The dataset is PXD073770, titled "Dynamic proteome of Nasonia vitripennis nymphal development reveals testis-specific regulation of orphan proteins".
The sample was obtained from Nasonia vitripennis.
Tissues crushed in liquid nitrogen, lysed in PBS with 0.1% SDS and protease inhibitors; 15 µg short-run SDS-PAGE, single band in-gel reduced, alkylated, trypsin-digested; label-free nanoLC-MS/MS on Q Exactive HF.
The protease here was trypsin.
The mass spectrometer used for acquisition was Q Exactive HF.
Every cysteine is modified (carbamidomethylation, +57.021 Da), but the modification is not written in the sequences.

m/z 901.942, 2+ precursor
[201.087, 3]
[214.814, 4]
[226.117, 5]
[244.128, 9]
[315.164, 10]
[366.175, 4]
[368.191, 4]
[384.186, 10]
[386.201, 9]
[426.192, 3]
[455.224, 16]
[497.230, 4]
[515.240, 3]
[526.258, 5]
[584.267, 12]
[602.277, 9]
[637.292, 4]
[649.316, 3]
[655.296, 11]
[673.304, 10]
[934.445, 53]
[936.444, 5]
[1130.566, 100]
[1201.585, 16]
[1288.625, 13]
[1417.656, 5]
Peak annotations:
m/z 649.316: y(7)
m/z 934.445: y(10) +PST
m/z 1130.566: y(12) +PV
m/z 1201.585: y(13) +A
m/z 1288.625: y(14) +S
m/z 1417.656: y(15) +E
m/z 244.128: b(3) +ATA
m/z 315.164: b(4) +A
m/z 386.201: b(5) +A
m/z 515.240: b(6) +E
m/z 602.277: b(7) +S
m/z 673.304: b(8) +A
m/z 226.117: b(3)-H2O
m/z 368.191: b(5)-H2O
m/z 497.230: b(6)-H2O
m/z 584.267: b(7)-H2O
m/z 655.296: b(8)-H2O
m/z 201.087: internal AE
Shortlist:
  ATAAAESAPVPSTSGSSSPK [90%]
PTMs: none
Monoisotopic mass: 1801.8694 Da
Bonds covered: 8 of 19
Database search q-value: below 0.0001
Protein's organism: Nasonia vitripennis
Stretches of unproven order: A1-A3, P9-V10, P11-T13, S14-K20